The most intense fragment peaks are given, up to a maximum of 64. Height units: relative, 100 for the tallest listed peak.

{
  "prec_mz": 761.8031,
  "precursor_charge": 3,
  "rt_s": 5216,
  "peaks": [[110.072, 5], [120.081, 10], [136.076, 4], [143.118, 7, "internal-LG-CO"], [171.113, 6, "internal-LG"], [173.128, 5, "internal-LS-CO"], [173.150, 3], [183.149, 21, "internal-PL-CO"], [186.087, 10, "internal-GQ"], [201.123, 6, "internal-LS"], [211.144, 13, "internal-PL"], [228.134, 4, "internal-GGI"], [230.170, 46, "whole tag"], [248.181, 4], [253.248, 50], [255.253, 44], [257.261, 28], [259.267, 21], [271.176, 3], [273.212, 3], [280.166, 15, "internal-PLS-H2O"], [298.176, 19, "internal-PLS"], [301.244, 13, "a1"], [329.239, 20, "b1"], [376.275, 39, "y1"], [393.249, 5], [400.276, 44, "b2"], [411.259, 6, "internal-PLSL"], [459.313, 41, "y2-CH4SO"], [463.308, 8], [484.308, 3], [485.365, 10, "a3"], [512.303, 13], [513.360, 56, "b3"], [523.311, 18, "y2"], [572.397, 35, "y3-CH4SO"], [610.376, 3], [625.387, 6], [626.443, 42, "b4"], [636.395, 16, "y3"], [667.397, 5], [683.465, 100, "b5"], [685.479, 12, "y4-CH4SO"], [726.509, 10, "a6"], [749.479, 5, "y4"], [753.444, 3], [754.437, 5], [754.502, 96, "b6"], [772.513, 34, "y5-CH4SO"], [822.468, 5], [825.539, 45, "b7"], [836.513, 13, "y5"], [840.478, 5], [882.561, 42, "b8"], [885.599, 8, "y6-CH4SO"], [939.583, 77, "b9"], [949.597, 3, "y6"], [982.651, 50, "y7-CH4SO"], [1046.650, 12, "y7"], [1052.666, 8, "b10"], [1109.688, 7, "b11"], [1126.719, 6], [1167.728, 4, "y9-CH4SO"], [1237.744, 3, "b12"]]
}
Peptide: [TMT6plex]-VAILGAAGGIGQPLSLLM[Oxidation]K[TMT6plex] [almost certain, 99%]
Chemical formula: C98[13C]8H185N23[15N]2O27S
Calculated monoisotopic mass: 2282.3802 Da
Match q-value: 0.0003
Protein match: Malate dehydrogenase (KIW84_044187, A0A9D5AQ33)
Taxon: Pisum sativum

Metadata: This sample is of Lathyrus oleraceus subsp. oleraceus origin. Sample conditions: material: seed protein isolate. Cleaved with trypsin. What were the spectra measured on? Q Exactive.